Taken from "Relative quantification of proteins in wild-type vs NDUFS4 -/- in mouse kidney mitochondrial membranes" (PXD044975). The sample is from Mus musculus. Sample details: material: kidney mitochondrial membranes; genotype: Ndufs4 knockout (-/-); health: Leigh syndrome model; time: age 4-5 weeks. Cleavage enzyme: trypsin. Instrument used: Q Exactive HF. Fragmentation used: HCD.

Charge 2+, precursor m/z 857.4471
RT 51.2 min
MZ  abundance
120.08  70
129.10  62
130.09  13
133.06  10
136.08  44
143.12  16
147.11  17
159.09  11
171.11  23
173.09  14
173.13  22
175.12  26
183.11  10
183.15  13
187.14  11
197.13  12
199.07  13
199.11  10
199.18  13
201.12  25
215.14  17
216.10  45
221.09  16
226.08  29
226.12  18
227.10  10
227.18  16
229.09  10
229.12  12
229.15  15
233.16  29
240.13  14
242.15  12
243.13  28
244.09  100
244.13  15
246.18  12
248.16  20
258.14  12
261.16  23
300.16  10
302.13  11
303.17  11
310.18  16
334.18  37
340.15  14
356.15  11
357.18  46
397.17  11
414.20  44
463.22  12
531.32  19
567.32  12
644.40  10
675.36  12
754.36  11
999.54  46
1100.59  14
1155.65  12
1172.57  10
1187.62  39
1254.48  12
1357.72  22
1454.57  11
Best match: NELGISTPEELGLDKV
P(correct): 0.99
Theoretical neutral mass: 1712.8832 Da
Share of listed intensity explained: 38%
Protein match: Cytochrome c oxidase subunit 5A, mitochondrial (Cox5a, P12787)
Location: 131-146
Measured neutral mass: 1712.880 Da
Peptide ends: one end was not made by the enzyme
Residues whose order the peaks leave open: N1-E2, P8-E10, G12-D14, K15-V16
Annotation: a2 216.10, b2-H2O 226.08, y2-NH3 229.15, int(GIS-H2O) 240.13, b2 244.09, y2 246.18, int(GIS) 258.14, int(ELG) 300.16, b3-NH3 340.15, int(PEE) 356.15, b3 357.18, b4-NH3 397.17, b4 414.20, y5 531.32, y6 644.40, y9 999.54, y10 1100.59, y11 1187.62, y13 1357.72